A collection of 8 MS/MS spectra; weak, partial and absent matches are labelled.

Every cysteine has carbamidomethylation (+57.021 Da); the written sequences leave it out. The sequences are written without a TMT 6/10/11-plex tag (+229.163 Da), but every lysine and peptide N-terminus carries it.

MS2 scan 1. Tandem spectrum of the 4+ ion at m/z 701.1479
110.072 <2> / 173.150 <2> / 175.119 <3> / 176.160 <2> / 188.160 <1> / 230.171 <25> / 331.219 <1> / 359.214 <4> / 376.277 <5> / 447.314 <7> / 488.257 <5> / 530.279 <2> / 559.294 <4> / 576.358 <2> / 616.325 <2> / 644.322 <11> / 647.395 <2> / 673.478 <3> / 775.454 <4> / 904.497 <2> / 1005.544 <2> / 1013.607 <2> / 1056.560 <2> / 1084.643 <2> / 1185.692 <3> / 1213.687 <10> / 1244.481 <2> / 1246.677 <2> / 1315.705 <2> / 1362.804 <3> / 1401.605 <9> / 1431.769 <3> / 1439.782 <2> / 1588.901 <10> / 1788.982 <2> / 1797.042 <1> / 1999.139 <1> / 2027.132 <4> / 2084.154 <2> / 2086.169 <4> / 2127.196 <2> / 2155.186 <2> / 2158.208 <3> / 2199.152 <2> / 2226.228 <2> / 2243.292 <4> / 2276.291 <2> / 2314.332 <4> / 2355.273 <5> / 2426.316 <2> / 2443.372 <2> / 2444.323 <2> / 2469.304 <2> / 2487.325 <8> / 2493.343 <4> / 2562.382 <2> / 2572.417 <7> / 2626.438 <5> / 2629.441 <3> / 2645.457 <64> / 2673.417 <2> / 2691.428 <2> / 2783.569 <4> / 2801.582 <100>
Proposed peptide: EEAPKAEPEKTEGAAEAK (confidence 99%)
Explained peaks: cleaved tag at 230.171, a1 at 331.219, b1 at 359.214, y1 at 376.277, y2 at 447.314, b2 at 488.257, b3 at 559.294, y3 at 576.358, y4 at 647.395, y6 at 775.454, y7 at 904.497, y8 at 1005.544, b5 at 1013.607, b6 at 1084.643, a7 at 1185.692, b7 at 1213.687, y9 at 1362.804, b9 at 1439.782, y11 at 1588.901, y13 at 1788.982, b10 at 1797.042, a12 at 1999.139, b12 at 2027.132, b13 at 2084.154, a14 at 2127.196, b14 at 2155.186, b15 at 2226.228, y15 at 2243.292, y16 at 2314.332, b16 at 2355.273, b17 at 2426.316, y17 at 2443.372, prec at 2801.582

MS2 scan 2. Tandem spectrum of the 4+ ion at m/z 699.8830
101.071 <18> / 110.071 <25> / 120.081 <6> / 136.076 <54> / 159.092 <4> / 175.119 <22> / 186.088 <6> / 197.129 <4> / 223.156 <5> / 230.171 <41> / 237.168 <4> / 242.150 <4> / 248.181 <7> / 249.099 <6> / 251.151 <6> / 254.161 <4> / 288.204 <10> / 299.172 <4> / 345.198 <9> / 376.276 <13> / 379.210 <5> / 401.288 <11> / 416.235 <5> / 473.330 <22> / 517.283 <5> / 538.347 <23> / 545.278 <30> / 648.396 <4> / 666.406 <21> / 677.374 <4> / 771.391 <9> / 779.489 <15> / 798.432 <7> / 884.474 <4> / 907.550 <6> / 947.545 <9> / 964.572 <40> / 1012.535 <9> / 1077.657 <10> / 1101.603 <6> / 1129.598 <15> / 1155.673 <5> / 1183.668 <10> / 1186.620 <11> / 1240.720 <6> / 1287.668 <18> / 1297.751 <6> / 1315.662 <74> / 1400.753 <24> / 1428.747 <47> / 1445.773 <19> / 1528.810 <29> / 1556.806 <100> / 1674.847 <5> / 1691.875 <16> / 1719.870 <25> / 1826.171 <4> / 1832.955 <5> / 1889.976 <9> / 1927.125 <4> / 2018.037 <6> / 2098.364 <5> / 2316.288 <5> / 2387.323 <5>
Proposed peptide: DAEPRPPHGELQYLGQIQHILR (confidence 99%)
Explained peaks: immonium Q at 101.071, immonium H at 110.071, immonium Y at 136.076, y1 at 175.119, int GQ at 186.088, int HI-CO at 223.156, cleaved tag at 230.171, int LQ at 242.150, int HI at 251.151, int PR at 254.161, y2 at 288.204, int LGQ at 299.172, b1 at 345.198, int IQH at 379.210, y3 at 401.288, b2 at 416.235, a3 at 517.283, y4 at 538.347, b3 at 545.278, y5 at 666.406, y6 at 779.489, b5 at 798.432, y7 at 907.550, y8-NH3 at 947.545, y8 at 964.572, y9 at 1077.657, a8 at 1101.603, b8 at 1129.598, b9 at 1186.620, y10 at 1240.720, a10 at 1287.668, b10 at 1315.662, a11 at 1400.753, b11 at 1428.747, a12 at 1528.810, b12 at 1556.806, a13 at 1691.875, b13 at 1719.870, b14 at 1832.955, b15 at 1889.976, b16 at 2018.037

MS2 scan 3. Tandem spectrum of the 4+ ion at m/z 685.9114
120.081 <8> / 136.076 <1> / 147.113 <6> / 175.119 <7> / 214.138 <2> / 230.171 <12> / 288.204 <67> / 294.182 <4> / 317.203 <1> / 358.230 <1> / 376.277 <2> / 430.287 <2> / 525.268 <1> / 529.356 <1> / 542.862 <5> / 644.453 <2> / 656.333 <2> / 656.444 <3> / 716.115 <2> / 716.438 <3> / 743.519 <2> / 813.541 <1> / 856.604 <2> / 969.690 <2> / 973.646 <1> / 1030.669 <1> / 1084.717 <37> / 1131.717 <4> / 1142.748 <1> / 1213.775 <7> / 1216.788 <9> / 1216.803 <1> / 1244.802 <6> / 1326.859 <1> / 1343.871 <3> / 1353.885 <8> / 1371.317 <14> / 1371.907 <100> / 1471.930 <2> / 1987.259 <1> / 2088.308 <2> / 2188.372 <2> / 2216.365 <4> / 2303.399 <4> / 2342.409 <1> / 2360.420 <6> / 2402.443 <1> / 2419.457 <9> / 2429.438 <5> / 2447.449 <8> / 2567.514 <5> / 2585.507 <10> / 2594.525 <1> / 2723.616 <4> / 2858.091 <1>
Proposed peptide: AASQSTQVPTITEGVAAALLLLK (confidence 60%)
Explained peaks: cleaved tag at 230.171, y1 at 376.277, y11 at 1326.859

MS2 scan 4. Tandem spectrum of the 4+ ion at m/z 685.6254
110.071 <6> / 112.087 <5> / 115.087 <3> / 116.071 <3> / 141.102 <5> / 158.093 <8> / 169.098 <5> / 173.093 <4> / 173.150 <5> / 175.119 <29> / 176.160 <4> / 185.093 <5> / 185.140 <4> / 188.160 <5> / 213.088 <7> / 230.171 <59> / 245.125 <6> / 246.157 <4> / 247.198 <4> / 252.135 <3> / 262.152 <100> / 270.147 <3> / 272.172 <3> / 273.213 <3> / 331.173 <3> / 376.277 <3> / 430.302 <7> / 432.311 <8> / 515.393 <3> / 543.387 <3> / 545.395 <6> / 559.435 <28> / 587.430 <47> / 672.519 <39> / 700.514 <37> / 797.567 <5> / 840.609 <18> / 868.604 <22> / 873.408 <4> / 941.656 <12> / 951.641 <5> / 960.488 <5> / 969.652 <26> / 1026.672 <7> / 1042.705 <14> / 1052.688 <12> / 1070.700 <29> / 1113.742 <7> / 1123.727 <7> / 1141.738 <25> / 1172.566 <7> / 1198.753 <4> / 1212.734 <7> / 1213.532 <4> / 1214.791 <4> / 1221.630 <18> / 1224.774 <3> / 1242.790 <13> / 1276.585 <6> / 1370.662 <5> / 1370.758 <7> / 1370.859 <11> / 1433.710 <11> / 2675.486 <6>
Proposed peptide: KLPATTATPDSSKTEM[Oxidation]DSR (confidence 99%)
Explained peaks: immonium R-NH3 at 112.087, int PA-CO at 141.102, y1-NH3 at 158.093, int PA at 169.098, int AT at 173.093, y1 at 175.119, int PD-CO at 185.093, int PD at 213.088, cleaved tag at 230.171, y2-NH3 at 245.125, int PAT-H2O at 252.135, y2 at 262.152, int PAT at 270.147, a1 at 559.435, b1 at 587.430, a2 at 672.519, b2 at 700.514, b3 at 797.567, a4 at 840.609, b4 at 868.604, a5 at 941.656, b5-H2O at 951.641, b5 at 969.652, a6 at 1042.705, b6-H2O at 1052.688, b6 at 1070.700, a7 at 1113.742, b7-H2O at 1123.727, b7 at 1141.738, a8 at 1214.791, y9-CH4SO at 1221.630, b8-H2O at 1224.774, b8 at 1242.790, y11-CH4SO at 1433.710

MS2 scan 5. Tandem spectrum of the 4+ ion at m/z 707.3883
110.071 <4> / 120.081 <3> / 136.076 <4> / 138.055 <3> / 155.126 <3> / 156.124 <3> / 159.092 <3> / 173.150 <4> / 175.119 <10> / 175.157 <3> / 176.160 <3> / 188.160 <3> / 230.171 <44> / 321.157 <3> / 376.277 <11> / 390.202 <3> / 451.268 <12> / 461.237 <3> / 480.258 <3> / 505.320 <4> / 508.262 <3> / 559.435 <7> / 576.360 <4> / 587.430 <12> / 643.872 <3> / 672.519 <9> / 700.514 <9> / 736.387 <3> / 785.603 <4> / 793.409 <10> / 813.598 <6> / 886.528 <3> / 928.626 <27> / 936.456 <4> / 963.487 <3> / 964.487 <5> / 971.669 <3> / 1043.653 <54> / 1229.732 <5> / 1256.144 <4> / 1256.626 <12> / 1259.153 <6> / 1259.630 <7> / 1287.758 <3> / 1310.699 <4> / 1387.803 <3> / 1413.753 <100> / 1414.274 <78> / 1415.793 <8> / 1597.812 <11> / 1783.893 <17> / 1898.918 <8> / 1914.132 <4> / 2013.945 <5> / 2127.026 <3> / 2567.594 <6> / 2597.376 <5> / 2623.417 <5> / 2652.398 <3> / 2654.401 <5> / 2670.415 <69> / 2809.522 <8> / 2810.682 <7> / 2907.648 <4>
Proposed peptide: KILDDWGETCKGCAEK (confidence 99%)
Explained peaks: immonium W at 159.092, cleaved tag at 230.171, y1 at 376.277, y2 at 505.320, a1 at 559.435, y3 at 576.360, b1 at 587.430, a2 at 672.519, b2 at 700.514, y4 at 736.387, a3 at 785.603, y5 at 793.409, b3 at 813.598, b4 at 928.626, b5 at 1043.653, b6 at 1229.732, y7 at 1310.699, a8 at 1387.803, b8 at 1415.793, y10 at 1597.812, y11 at 1783.893, y12 at 1898.918, y13 at 2013.945, y14 at 2127.026

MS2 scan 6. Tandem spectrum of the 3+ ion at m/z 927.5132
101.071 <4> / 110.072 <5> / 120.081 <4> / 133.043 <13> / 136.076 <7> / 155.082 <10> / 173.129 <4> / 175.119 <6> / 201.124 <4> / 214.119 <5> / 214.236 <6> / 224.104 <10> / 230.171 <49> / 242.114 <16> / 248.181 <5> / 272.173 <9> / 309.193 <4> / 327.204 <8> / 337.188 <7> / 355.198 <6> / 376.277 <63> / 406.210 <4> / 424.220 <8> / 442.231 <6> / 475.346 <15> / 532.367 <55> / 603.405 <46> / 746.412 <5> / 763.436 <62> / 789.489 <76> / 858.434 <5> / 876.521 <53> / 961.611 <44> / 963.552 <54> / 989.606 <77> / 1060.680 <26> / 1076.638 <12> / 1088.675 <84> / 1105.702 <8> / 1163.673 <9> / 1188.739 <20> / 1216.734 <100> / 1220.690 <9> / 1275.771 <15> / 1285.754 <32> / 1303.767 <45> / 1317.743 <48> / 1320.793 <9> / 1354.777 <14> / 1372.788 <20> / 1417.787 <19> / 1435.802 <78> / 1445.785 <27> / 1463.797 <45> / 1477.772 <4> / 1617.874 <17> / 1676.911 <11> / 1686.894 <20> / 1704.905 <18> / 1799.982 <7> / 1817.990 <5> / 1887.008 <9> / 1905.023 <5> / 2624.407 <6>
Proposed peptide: SKDSLVQSCPGSLSLCAGVK (confidence 99%)
Explained peaks: immonium Q at 101.071, immonium C(cam) at 133.043, int PG at 155.082, int SL-CO at 173.129, int SL at 201.124, int PGS-H2O at 224.104, cleaved tag at 230.171, int PGS at 242.114, int PGSL at 355.198, y1 at 376.277, int PGSLS at 442.231, y2 at 475.346, y3 at 532.367, y4 at 603.405, y5-NH3 at 746.412, y5 at 763.436, b3 at 789.489, b4 at 876.521, a5 at 961.611, y7 at 963.552, b5 at 989.606, a6 at 1060.680, y8 at 1076.638, b6 at 1088.675, y9 at 1163.673, a7 at 1188.739, b7 at 1216.734, y10 at 1220.690, a8 at 1275.771, b8-H2O at 1285.754, b8 at 1303.767, y11 at 1317.743, a9 at 1435.802, b9-H2O at 1445.785, b9 at 1463.797, y12 at 1477.772, b11 at 1617.874, a12 at 1676.911, b12-H2O at 1686.894, b12 at 1704.905, b13-H2O at 1799.982, b13 at 1817.990, b14-H2O at 1887.008, b14 at 1905.023

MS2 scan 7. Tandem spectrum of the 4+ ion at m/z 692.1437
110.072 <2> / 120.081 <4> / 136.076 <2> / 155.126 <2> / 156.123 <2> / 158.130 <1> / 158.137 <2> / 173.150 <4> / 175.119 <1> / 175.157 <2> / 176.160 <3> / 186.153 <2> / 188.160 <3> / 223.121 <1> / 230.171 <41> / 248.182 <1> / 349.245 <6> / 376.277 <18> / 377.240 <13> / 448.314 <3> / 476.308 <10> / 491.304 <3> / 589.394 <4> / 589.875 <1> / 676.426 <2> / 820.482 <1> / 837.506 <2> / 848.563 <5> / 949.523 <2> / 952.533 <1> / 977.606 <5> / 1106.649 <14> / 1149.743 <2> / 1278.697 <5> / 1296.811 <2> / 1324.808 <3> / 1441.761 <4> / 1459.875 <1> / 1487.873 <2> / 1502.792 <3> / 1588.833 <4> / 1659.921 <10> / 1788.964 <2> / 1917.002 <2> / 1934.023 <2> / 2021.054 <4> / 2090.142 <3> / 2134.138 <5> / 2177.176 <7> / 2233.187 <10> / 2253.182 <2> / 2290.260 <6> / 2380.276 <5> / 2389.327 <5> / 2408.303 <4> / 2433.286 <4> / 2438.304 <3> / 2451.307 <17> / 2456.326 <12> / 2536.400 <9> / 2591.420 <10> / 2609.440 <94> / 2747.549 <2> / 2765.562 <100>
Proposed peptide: FVLSSGKFYGDEEKDK (confidence 99%)
Explained peaks: immonium F at 120.081, immonium Y at 136.076, cleaved tag at 230.171, a1 at 349.245, y1 at 376.277, b1 at 377.240, a2 at 448.314, b2 at 476.308, y2 at 491.304, b3 at 589.394, b4 at 676.426, b6 at 820.482, y3 at 848.563, y4 at 977.606, y5 at 1106.649, y7 at 1278.697, a8 at 1296.811, b8 at 1324.808, y8 at 1441.761, a9 at 1459.875, b9 at 1487.873, y9 at 1588.833, b11 at 1659.921, b12 at 1788.964, y12 at 2090.142, y13 at 2177.176, y14 at 2290.260, y15 at 2389.327, prec at 2765.562

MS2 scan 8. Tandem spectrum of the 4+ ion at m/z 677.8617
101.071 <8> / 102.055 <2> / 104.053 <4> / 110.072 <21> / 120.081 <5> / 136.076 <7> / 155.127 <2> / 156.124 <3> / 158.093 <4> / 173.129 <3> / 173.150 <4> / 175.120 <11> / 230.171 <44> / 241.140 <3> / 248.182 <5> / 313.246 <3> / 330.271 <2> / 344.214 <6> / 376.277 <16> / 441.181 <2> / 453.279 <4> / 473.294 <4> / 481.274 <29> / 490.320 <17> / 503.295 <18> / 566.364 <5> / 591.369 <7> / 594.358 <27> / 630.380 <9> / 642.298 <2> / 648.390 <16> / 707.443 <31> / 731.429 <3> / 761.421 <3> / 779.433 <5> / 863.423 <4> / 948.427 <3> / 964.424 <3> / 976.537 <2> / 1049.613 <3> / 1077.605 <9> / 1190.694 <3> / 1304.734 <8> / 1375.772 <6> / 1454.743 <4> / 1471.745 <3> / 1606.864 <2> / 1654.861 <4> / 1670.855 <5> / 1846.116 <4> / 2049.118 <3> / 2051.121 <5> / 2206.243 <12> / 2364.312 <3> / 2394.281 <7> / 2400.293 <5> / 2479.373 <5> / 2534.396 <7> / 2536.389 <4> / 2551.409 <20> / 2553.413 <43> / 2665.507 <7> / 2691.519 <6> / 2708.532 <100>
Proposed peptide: NHILPPM[Oxidation]DHSTISLQMGTNK (confidence 90%)
Explained peaks: immonium Q at 101.071, immonium M at 104.053, immonium H at 110.072, cleaved tag at 230.171, b2++ at 241.140, b1 at 344.214, y1 at 376.277, a2 at 453.279, y2-NH3 at 473.294, b2 at 481.274, y2 at 490.320, a3 at 566.364, y3 at 591.369, b3 at 594.358, y4-H2O at 630.380, y4 at 648.390, b4 at 707.443, y5-H2O at 761.421, y5 at 779.433, b13-H2O at 1670.855

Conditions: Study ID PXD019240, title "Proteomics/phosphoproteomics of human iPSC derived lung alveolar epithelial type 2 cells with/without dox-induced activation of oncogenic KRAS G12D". The sample derives from Homo sapiens. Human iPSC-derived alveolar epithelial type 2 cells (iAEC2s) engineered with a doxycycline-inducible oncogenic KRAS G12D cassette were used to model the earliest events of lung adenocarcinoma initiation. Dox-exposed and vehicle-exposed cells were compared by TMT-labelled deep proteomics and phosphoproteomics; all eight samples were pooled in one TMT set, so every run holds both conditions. Proteolytic enzyme: trypsin. Tandem mass spectra were obtained on Q Exactive HF-X. Fragments with a clear isotope pattern were recalculated as singly charged ions.